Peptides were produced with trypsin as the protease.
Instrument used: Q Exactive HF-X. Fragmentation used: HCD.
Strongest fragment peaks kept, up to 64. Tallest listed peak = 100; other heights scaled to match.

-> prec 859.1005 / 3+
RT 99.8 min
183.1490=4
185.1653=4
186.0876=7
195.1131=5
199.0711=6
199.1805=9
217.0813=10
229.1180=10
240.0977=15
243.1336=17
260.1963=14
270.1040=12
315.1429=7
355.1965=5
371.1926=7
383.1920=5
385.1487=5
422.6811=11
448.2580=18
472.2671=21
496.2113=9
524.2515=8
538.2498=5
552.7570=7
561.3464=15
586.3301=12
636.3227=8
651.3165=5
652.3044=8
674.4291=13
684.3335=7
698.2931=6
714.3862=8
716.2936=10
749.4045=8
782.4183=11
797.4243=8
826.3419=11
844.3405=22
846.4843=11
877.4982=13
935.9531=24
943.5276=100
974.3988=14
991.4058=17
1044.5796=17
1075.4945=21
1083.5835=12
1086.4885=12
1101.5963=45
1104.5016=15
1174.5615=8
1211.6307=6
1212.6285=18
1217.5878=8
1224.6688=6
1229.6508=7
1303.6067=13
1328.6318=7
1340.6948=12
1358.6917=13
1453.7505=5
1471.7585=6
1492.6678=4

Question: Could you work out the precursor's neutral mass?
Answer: Result 2574.280 Da; calc: (m/z − 1.00728) × 3.

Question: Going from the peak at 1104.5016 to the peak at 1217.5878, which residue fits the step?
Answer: The gap amounts to 113.0862; the matching residue is leucine or isoleucine (L/I) at residue mass 113.0841.

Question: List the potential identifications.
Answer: QWSEGQQFLLEQGTPGDILGMLK
Assignment confidence: 99%

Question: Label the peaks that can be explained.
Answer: int GQ = 186.0876; int SE-H2O = 199.0711; int SE = 217.0813; int DI = 229.1180; int LE = 243.1336; y2 = 260.1963; b2 = 315.1429; int LEQ = 371.1926; int PGDI = 383.1920; b3-NH3 = 385.1487; y4 = 448.2580; y9++ = 472.2671; y5 = 561.3464; y6 = 674.4291; b6-H2O = 698.2931; b6 = 716.2936; b7-H2O = 826.3419; y8 = 846.4843; y9 = 943.5276; b8-NH3 = 974.3988; y10 = 1044.5796; y11-H2O = 1083.5835; b9-H2O = 1086.4885; y11 = 1101.5963; b9 = 1104.5016; y12-H2O = 1211.6307; y12-NH3 = 1212.6285; b10 = 1217.5878; y12 = 1229.6508; b11-H2O = 1328.6318; y13-H2O = 1340.6948; y13 = 1358.6917; y14-H2O = 1453.7505; y14 = 1471.7585

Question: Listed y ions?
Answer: y2, y4, y5, y6, y8, y9, y10, y11, y12, y13 and y14.

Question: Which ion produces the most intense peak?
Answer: m/z 943.5276 is identified as y9, representing the last 9 residues (PGDILGMLK), charge 1+.

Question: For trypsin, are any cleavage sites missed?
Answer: Zero.